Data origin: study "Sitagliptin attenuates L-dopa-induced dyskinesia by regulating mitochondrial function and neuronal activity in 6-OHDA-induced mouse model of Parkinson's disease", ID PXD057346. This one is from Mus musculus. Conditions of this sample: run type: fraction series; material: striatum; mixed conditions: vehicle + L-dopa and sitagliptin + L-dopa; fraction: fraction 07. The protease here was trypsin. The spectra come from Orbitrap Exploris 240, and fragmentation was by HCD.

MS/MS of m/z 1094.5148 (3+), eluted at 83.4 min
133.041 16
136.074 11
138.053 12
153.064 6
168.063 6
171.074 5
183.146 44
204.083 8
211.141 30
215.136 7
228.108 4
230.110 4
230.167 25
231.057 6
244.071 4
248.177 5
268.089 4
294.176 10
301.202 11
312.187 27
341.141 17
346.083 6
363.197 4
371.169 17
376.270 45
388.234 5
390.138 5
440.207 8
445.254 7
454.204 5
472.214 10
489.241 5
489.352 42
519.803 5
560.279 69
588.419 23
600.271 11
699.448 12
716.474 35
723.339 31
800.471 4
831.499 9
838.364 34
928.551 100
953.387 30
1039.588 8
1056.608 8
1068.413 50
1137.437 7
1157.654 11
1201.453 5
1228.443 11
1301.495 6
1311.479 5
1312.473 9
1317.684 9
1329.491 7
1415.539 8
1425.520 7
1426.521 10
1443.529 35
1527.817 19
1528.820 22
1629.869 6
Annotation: 376.270 is y1, 489.352 is y2, 588.419 is y3, 716.474 is y4, 831.499 is y5, 928.551 is y6, 1056.608 is y7, 1157.654 is y8, 1317.684 is y9, 1527.817 is y11, 301.202 is b1, 388.234 is b2, 445.254 is b3, 560.279 is b4, 723.339 is b5, 838.364 is b6, 953.387 is b7, 1068.413 is b8, 1228.443 is b9, 1329.491 is b10, 1443.529 is b11, 699.448 is y4-NH3, 1039.588 is y7-NH3, 519.803 is y7-H2O++, 1311.479 is b10-H2O, 1312.473 is b10-NH3, 1425.520 is b11-H2O, 1301.495 is a10, 1415.539 is a11, 183.146 is internal PI-CO, 211.141 is internal PI, 215.136 is internal IT, 230.110 is internal TQ, 231.057 is internal DN(+0.98), 294.176 is internal PIT-H2O, 312.187 is internal PIT, 341.141 is internal QPD, 346.083 is internal DN(+0.98)D, 371.169 is internal PLC(+57.02), 390.138 is internal C(+57.02)TQ, 440.207 is internal PDQV, 472.214 is internal TPLC(+57.02), 600.271 is internal PLC(+57.02)TQ, 133.041 is imm(C(cam)), 136.074 is imm(Y), 230.167 is tag ion, 1426.521 is b11-H2O iso1, 1528.820 is y11 iso1
Interpretation: (+229.16)-ASGDYDN(+0.98)DC(+57.02)TNPITPLC(+57.02)TQPDQVIK(+229.16)
Est. probability: 99%
Modifications: a TMT 6/10/11-plex tag on the N-terminus, deamidation on N7, carbamidomethylation on C9, carbamidomethylation on C17 and a TMT 6/10/11-plex tag on K25
Molecular formula: C133[13C]8H223N33[15N]2O50S2
Share of listed intensity explained: 91%
Cleavages seen: 21 of 24
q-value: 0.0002
Source protein: WD repeat-containing protein 48 (Wdr48, Q8BH57)
Species: Mus musculus
Precursor neutral mass: 3280.523 Da